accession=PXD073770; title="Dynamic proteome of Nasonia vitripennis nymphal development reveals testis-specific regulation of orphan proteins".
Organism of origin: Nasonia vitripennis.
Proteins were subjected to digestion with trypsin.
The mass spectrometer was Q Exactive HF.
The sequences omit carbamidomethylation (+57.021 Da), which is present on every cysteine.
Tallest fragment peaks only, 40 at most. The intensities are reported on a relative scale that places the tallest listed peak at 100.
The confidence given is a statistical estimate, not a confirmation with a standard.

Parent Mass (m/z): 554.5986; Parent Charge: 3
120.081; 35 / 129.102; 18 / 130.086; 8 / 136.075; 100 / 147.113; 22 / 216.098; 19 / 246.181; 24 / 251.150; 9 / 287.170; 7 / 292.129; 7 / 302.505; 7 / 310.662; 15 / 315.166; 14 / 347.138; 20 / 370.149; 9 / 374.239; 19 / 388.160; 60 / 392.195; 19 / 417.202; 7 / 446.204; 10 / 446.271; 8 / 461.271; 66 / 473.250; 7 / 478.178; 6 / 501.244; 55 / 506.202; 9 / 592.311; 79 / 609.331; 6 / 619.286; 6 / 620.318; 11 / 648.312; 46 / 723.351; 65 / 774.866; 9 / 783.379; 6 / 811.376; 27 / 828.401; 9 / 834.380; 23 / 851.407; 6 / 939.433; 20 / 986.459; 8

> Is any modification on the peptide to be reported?
None to report.

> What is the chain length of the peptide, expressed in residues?
The peptide has 14 residues.

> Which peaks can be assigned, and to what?
120.08 [Imm-F], 129.10 [y1-H2O], 130.09 [y1-NH3], 136.08 [Imm-Y], 147.11 [y1], 216.10 [internal-SGA], 246.18 [y2], 251.15 [internal-HI], 292.13 [internal-YQ], 315.17 [internal-SGAV], 347.14 [internal-MSGA], 370.15 [b3-H2O], 374.24 [y4], 388.16 [b3], 417.20 [y8-H2O++], 461.27 [y5], 473.25 [a4], 478.18 [internal-QMMS], 501.24 [b4], 592.31 [y6], 620.32 [a5], 648.31 [b5], 723.35 [y7], 783.38 [a6], 811.38 [b6], 834.38 [y8-NH3], 851.41 [y8], 939.43 [b7]

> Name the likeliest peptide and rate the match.
SYHIFYQMMSGAVK
Match confidence: 0.99
Lower-ranked matches: none close

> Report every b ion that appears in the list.
b3, b4, b5, b6 and b7.